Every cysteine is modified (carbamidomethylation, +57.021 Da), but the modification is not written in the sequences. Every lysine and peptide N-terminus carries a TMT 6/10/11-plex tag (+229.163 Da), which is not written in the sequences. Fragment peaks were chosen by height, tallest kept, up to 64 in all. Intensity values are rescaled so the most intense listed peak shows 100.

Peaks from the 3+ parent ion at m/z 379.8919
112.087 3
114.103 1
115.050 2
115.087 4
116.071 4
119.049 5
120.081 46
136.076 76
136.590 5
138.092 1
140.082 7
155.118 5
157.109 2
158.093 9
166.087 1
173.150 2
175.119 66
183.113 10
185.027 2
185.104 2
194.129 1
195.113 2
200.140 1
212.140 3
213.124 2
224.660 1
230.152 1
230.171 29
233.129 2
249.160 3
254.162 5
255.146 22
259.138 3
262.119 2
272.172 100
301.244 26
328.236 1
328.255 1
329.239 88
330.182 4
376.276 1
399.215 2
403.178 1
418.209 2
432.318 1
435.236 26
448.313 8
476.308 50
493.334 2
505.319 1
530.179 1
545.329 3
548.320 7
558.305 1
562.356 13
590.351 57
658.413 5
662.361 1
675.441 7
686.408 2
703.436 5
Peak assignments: y1 (175.119) | y2 (272.172) | y2++ (136.590) | y3 (435.236) | y4 (548.320) | y5 (662.361) | b1 (329.239) | b2 (476.308) | b3 (590.351) | b4 (703.436) | y1-H2O (157.109) | y1-NH3 (158.093) | y2-H2O (254.162) | y2-NH3 (255.146) | y3-NH3 (418.209) | b4-NH3 (686.408) | a1 (301.244) | a2 (448.313) | a3 (562.356) | a4 (675.441) | int. FN (262.119) | Imm-R-NH3 (112.087) | Imm-F (120.081) | Imm-Y (136.076) | cleaved tag (230.171)
Proposed peptides:
* VFNLYPR (high, 98%)
Chemical formula: C52[13C]4H85N12[15N]O12; Mass error: -0.6 ppm; Explained intensity: 88%; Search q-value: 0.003; From protein: Dihydropyrimidinase-related protein 2 (DPYSL2, Q16555); Measured neutral mass: 1136.654 Da

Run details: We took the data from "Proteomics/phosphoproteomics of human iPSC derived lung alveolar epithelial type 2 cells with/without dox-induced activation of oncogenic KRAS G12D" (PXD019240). Sample source (organism): Homo sapiens. The sample: strain: iPSC line with NKX2-1 GFP and SFTPC tdTomato reporters; material: iPSC-derived alveolar epithelial type 2 cells; genotype: doxycycline-inducible KRAS G12D in AAVS1; extract: whole proteome; tmt mix: doxycycline vs vehicle. Digest: trypsin. Instrument for these spectra: Q Exactive HF-X. Charge deconvolution was applied to those fragments whose charge was readable.